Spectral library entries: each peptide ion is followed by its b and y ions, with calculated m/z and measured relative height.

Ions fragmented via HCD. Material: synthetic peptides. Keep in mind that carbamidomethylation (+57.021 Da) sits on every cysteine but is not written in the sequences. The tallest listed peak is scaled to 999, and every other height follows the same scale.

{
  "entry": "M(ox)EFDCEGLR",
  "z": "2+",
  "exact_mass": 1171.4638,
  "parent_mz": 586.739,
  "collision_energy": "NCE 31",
  "masses": [175.119,277.085,288.203,317.652,345.224,424.154,448.700,474.267,539.181,634.298,749.325,896.393,1025.436],
  "heights": [150,230,40,20,310,150,30,150,30,490,749,999,210],
  "ion": ["y1","b2","y2","y5(2+)","y3","b3","y7(2+)","y4","b4","y5","y6","y7","y8"]
}

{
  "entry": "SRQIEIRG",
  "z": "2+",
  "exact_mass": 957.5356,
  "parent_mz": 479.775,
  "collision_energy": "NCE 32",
  "masses": [232.140,244.140,307.666,345.224,372.199,436.259,442.259,474.267,485.283,587.351,614.326,715.410,727.410],
  "heights": [50,170,50,839,80,30,190,260,120,310,999,500,180],
  "ion": ["y2","b2","b5(2+)","y3","b3","y7(2+)","b7(2+)","y4","b4","y5","b5","y6","b6"]
}

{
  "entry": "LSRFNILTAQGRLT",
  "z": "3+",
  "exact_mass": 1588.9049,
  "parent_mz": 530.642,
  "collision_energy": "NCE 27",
  "masses": [120.066,287.669,309.672,323.188,357.224,366.214,373.711,389.251,422.756,430.253,446.272,473.279,508.798,574.331,618.336,645.368,679.389,731.420,735.931,738.918,746.416,844.504,859.500,945.552,1016.589],
  "heights": [30,70,60,70,20,180,90,20,60,30,470,140,30,549,310,500,40,759,30,20,999,190,80,60,30],
  "ion": ["y1","y5(2+)","b5(2+)","y6(2+)","b3","b6(2+)","y7(2+)","y3","b7(2+)","y8(2+)","y4","b8(2+)","b9(2+)","y5","b5","y6","b12(2+)","b6","b13(2+)","y13(2+)","y7","b7","y8","b8","b9"]
}

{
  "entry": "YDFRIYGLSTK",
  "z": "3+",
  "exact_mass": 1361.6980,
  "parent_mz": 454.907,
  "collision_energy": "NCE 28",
  "masses": [147.113,248.160,279.098,291.637,334.684,335.193,448.277,469.277,505.298,542.811,582.267,600.325,668.361,695.351,781.445,915.436],
  "heights": [60,50,70,30,20,80,20,40,140,789,40,999,60,60,20,20],
  "ion": ["y1","y2","b2","b4(2+)","y6(2+)","y3","y4","y8(2+)","y5","y9(2+)","b4","y10(2+)","y6","b5","y7","b7"]
}

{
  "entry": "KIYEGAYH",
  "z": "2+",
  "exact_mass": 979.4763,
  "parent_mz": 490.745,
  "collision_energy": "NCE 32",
  "masses": [156.077,242.186,319.140,390.177,405.250,447.199,576.241,662.351,739.305,825.414,852.389],
  "heights": [999,87,391,54,22,261,196,43,749,98,250],
  "ion": ["y1","b2","y2","y3","b3","y4","y5","b6","y6","b7","y7"]
}

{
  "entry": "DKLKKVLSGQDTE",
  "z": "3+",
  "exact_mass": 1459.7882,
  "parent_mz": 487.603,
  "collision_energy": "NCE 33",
  "masses": [148.060,244.129,249.108,307.205,356.739,357.213,413.281,456.797,485.308,549.338,606.851,613.403,657.375,712.472,825.556,912.588,1097.668],
  "heights": [999,180,170,10,60,160,80,30,120,180,450,50,90,70,70,20,10],
  "ion": ["y1","b2","y2","b5(2+)","b6(2+)","b3","b7(2+)","b8(2+)","b4","b10(2+)","b11(2+)","b5","b12(2+)","b6","b7","b8","b10"]
}

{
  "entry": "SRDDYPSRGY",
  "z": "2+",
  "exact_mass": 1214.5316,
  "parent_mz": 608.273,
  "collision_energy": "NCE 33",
  "masses": [182.081,239.103,244.140,359.167,367.659,395.204,474.194,482.236,489.225,517.736,564.757,579.289,637.258,742.352,821.342,857.379,972.406],
  "heights": [82,133,102,153,20,20,999,41,336,82,31,398,245,530,41,82,143],
  "ion": ["y1","y2","b2","b3","b6(2+)","y3","b4","y4","b8(2+)","b9(2+)","y9(2+)","y5","b5","y6","b7","y7","y8"]
}

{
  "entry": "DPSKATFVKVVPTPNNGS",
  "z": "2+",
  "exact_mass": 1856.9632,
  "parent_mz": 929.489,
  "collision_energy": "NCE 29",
  "masses": [213.087,277.114,300.119,391.157,428.214,488.210,499.251,589.258,600.299,635.364,685.888,686.310,734.414,747.367,779.933,785.379,791.435,823.449,846.436,848.457,871.975,876.968,884.447,974.531,1012.542,1073.599,1111.611,1172.667,1258.679,1269.720,1359.727,1370.768,1430.764,1558.859,1645.891],
  "heights": [90,40,130,20,170,999,160,60,100,20,30,779,20,90,70,220,50,40,180,30,460,60,20,50,210,200,140,470,110,20,190,160,200,20,20],
  "ion": ["b2","y3","b3","y4","b4","y5","b5","y6","b6","b12(2+)","b13(2+)","y7","b14(2+)","b7","y15(2+)","y8","b15(2+)","y16(2+)","b8","b16(2+)","y17(2+)","b17(2+)","y9","b9","y10","b10","y11","b11","y12","b12","y13","b13","y14","y15","y16"]
}

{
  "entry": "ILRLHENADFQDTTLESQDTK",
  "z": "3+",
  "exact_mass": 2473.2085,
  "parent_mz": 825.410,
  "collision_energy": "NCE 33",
  "masses": [147.113,248.160,317.213,363.187,381.735,383.277,438.756,474.275,491.246,496.361,531.788,578.278,605.322,633.419,669.352,707.321,726.865,762.462,820.405,876.505,921.452,947.542,1022.500,1062.569,1137.527,1209.637,1265.586,1337.696],
  "heights": [110,290,120,110,120,110,410,190,60,60,999,370,90,320,60,230,120,120,180,60,190,50,180,519,220,130,40,70],
  "ion": ["y1","y2","b5(2+)","y3","b6(2+)","b3","b7(2+)","b8(2+)","y4","b4","b9(2+)","y5","b10(2+)","b5","b11(2+)","y6","b12(2+)","b6","y7","b7","y8","b8","y9","b9","y10","b10","y11","b11"]
}

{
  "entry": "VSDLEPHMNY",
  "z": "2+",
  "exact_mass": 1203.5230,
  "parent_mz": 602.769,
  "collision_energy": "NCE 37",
  "masses": [182.081,187.108,296.124,302.135,389.690,415.219,427.165,452.205,564.224,661.276,778.373,790.319,903.403,1018.430,1105.462],
  "heights": [110,260,70,300,40,30,80,50,370,999,370,40,30,60,70],
  "ion": ["y1","b2","y2","b3","b7(2+)","b4","y3","y7(2+)","y4","y5","b7","y6","y7","y8","y9"]
}

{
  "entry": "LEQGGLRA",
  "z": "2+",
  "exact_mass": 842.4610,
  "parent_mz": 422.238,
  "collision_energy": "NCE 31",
  "masses": [208.634,237.145,243.134,246.156,359.240,416.262,473.283,601.342,730.384],
  "heights": [20,20,190,110,30,120,609,999,350],
  "ion": ["y4(2+)","y5(2+)","b2","y2","y3","y4","y5","y6","y7"]
}

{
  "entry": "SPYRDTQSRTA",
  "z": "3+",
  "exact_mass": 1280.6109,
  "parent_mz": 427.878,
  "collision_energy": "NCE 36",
  "masses": [185.092,191.103,347.204,434.236,467.739,546.265,549.270,562.294,596.789,597.797,619.283,663.342,778.369,848.390],
  "heights": [40,70,20,250,110,20,999,160,30,340,20,130,120,10],
  "ion": ["b2","y2","y3","y4","y8(2+)","b9(2+)","y9(2+)","y5","b10(2+)","y10(2+)","b5","y6","y7","b7"]
}

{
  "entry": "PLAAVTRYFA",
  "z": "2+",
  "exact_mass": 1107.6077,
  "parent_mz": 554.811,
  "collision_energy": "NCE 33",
  "masses": [211.144,237.123,282.181,353.218,355.221,436.753,452.287,510.287,556.288,657.336,709.436,756.404,827.441,872.499,898.478,1011.562],
  "heights": [370,20,200,90,30,20,10,10,20,150,20,190,330,20,999,260],
  "ion": ["b2","y2","b3","b4","b7(2+)","b8(2+)","b5","b9(2+)","y4","y5","b7","y6","y7","b8","y8","y9"]
}